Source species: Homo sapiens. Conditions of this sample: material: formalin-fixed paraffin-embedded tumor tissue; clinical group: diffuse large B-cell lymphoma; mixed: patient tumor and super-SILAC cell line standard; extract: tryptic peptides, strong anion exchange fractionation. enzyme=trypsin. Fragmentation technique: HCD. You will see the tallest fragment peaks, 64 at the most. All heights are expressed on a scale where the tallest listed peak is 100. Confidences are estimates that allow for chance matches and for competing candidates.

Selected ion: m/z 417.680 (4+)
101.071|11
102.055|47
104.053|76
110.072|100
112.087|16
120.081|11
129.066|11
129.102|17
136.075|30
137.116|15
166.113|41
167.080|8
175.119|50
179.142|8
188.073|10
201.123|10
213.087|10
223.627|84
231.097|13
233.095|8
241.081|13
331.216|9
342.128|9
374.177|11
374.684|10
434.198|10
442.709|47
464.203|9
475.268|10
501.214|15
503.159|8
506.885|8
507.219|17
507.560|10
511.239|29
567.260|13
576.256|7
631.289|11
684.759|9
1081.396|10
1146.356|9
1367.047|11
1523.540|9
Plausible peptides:
1) MEEEQHHWDDRR, 99%
Backbone bonds with an ion: 6 of 11
Protein: Zinc finger RNA-binding protein (ZFR, Q96KR1)
Taxon: Homo sapiens
Neutral mass: 1666.691 Da
Residues the ladder does not order: M1-Q5, W8-D9
Fragment annotation: immonium Q at 101.071 | immonium E at 102.055 | immonium M at 104.053 | immonium H at 110.072 | immonium R-NH3 at 112.087 | y2++ at 166.113 | y1 at 175.119 | y3++ at 223.627 | a2 at 233.095 | y2 at 331.216 | y5++ at 374.177 | y6-NH3++ at 434.198 | y6++ at 442.709 | y7++ at 511.239